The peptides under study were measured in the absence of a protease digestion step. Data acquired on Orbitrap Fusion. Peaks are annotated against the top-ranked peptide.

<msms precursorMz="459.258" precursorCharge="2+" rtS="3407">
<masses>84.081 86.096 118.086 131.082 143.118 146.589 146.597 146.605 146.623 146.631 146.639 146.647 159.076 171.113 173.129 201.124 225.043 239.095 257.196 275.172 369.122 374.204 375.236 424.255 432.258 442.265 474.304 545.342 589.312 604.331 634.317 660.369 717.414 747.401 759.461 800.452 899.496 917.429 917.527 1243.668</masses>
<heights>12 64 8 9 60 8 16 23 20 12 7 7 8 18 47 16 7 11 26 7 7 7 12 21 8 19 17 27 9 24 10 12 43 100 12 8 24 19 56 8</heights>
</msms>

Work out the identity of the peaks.
86.10 = immonium L/I; 143.12 = a2; 171.11 = b2; 374.20 = y7++; 375.24 = y3; 474.30 = y4; 545.34 = y5; 660.37 = y6; 747.40 = y7

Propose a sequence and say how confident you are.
{"GISDAVSRL": "99%"}

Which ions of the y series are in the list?
y3, y4, y5, y6 and y7.